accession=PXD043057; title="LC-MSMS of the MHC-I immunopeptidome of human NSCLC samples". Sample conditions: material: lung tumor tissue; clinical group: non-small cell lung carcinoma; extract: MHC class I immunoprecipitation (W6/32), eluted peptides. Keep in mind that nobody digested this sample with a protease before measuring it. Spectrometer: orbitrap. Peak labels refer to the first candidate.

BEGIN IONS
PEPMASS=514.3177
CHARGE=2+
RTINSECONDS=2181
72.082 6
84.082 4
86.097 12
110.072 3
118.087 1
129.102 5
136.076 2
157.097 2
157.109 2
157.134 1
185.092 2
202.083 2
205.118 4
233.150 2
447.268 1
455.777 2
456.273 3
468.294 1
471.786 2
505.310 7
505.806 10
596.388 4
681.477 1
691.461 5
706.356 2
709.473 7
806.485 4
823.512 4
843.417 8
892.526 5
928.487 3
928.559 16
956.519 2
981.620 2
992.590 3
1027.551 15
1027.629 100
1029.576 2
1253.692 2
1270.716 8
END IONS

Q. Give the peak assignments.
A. V immonium at 72.082; K-NH3 immonium at 84.082; L/I immonium at 86.097; y1 at 118.087; y2 at 205.118; b8-NH3^2 at 447.268; b8^2 at 455.777; b4 at 468.294; precursor-H2O^2 at 505.310; precursor-NH3^2 at 505.806; b5 at 596.388; a6 at 681.477; b6-H2O at 691.461; b6 at 709.473; b7-NH3 at 806.485; b7 at 823.512; precursor at 1027.629

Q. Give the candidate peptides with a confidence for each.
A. RPLTKINSV
ID confidence: firm

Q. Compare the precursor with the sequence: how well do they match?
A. Since the calculated m/z is 514.3166, the error works out to +2.2 ppm.

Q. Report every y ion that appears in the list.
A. y1 and y2.

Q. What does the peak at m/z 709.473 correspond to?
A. mz=709.473; ion=b6; description=the first 6 residues (RPLTKI), charge 1+